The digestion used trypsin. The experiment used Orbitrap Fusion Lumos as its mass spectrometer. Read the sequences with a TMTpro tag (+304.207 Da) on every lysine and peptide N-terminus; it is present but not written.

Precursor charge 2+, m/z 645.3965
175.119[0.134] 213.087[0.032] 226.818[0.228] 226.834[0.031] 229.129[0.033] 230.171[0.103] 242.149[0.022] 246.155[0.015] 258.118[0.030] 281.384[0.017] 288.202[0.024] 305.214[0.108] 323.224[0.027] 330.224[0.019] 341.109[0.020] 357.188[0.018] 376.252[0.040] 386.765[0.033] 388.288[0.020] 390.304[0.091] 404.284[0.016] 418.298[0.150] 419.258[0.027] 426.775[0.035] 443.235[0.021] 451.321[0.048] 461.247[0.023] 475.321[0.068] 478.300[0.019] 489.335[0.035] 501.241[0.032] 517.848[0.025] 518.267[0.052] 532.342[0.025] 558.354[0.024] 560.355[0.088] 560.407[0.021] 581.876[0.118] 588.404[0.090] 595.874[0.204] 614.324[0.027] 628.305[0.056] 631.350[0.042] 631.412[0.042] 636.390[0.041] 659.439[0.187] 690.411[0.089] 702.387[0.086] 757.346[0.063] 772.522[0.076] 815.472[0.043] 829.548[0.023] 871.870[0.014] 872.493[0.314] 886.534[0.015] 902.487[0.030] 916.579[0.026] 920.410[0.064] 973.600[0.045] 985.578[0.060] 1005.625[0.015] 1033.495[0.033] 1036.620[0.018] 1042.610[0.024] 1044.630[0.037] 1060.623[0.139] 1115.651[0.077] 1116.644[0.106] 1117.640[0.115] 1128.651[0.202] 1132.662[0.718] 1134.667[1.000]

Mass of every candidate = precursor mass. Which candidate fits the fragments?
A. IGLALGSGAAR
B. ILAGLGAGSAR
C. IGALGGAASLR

A, IGLALGSGAAR.

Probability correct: 99%
Marked peaks:
* 872.493 = y10
* 659.439 = b4
* 418.298 = b1
* 175.119 = y1
* 305.214 = cleaved tag
* 390.304 = a1
* 588.404 = b3
* 702.387 = y8
* 772.522 = b5
* 475.321 = b2
* 518.267 = y6
* 973.600 = b8
* 815.472 = y9
* 631.350 = y7
* 636.390 = prec-18^2
* 1044.630 = b9
* 229.129 = y2-17
* 501.241 = y6-17
* 614.324 = y7-17
* 916.579 = b7
* 461.247 = y5
* 829.548 = b6
* 242.149 = internal GLA
* 443.235 = y5-18
* 560.407 = a3
* 357.188 = y4-17
* 246.155 = y2